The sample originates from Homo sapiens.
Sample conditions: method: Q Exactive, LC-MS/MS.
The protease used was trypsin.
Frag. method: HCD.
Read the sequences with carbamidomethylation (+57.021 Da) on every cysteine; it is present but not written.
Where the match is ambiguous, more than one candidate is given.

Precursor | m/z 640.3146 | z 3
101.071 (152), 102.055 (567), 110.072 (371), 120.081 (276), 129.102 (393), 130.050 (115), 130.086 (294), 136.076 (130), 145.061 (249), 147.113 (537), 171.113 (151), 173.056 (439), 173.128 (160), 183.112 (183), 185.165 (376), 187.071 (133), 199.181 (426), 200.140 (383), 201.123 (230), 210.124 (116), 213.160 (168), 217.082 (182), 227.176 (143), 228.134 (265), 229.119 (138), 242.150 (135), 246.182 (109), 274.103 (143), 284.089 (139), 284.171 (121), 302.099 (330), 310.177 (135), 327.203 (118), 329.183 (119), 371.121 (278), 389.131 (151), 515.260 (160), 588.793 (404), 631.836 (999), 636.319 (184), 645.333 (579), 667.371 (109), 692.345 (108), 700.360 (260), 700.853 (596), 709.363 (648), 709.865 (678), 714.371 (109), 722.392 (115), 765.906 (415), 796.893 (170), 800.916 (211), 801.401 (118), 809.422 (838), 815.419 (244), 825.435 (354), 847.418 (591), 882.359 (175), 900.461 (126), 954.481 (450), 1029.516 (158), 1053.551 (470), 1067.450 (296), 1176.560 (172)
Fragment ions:
y14^2 809.422
y12^2 isotope 709.865
y12^2 709.363
y12-17^2 700.853
y11^2 645.333
imm E 102.055
y1 147.113
b2 173.056
y13^2 765.906
y10^2 588.793
y1-18 129.102
imm H 110.072
b3 302.099
y1-17 130.086
b4-18 371.121
imm F 120.081
y12-18^2 700.360
a2 145.061
int SL 201.123
y14-17^2 800.916
int SL-18 183.112
int ES 217.082
y10 1176.560
int SL-28 173.128
y9^2 515.260
y9 1029.516
imm Q 101.071
b4 389.131
a3 274.103
b3-18 284.089
int LQ 242.150
int GE 187.071
y8 900.461
y2 284.171
int SLQ 329.183
y6-18 667.371
Call: DGESLQLFEQSSRSAHK
Confidence: 99%
PTMs: none; Molecular formula: C80H127N25O30; Calculated mass: 1917.9181 Da; From protein: Phenylalanine--tRNA ligase, mitochondrial (FARS2, O95363); Position in protein: 211-227; Precursor neutral mass: 1917.922 Da; Order not shown by the fragments: D1-G2, Q10-A15